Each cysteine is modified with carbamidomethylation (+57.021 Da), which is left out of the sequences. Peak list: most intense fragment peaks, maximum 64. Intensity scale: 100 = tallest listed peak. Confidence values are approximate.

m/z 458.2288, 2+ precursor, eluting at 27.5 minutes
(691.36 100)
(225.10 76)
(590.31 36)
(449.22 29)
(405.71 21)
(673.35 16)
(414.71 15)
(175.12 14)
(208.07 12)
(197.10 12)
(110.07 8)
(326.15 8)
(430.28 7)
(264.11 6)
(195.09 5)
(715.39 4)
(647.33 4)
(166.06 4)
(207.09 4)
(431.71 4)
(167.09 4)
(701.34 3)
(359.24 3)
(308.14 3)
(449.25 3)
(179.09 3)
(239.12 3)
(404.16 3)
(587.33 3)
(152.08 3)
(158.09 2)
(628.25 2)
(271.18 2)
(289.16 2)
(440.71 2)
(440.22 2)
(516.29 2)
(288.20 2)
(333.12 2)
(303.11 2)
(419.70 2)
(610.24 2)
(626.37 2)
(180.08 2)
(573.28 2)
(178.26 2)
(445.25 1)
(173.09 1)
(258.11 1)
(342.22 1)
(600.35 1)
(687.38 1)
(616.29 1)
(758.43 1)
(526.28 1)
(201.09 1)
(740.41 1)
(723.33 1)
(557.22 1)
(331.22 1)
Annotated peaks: y1 +R (175.12), y2 +L (288.20), y3 +A (359.24), y4 +A (430.28), y5 +C (590.31), y6 +T (691.36), y7^2 +H (414.71), b2 +SH (225.10), b3 +T (326.15), b5 +CA (557.22), b6 +A (628.25), y1-NH3 (158.09), y2-NH3 (271.18), y3-NH3 (342.22), y5-NH3 (573.28), y6-H2O (673.35), y7-H2O^2 (405.71), b2-H2O (207.09), b3-H2O (308.14), b6-H2O (610.24), b7-H2O (723.33), a2 (197.10), p-H2O^2 (449.22), internal HT (239.12), internal CAA (303.11), internal TCA (333.12), internal TCAA (404.16), imm H (110.07)
Best match: SHTCAALR
P(correct): 0.99
Mods: only the fixed ones
Elemental formula: C36H62N14O12S
Explained intensity: 82%
Bond coverage: 7 of 7
From protein: Aspartate--tRNA(Asp/Asn) ligase (aspS, Q2KA36)
Observed mass: 914.443 Da
Probably co-isolated: AEGAAAAGAAR [z=2] - b2 (201.09), b3 (258.11), y5 (445.25), y6 (516.29), y7 (587.33), y9 (715.39)

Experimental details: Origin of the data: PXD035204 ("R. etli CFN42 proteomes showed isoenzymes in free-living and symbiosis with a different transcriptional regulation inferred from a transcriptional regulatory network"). Organism(s): Rhizobium etli CFN 42. Recorded for this sample: strain: CFN42; material: bacteroids from root nodules; setting: symbiosis with Phaseolus vulgaris; time: 18 days post-inoculation. The sample was digested using trypsin. Fragmentation by HCD; spectra measured on LTQ.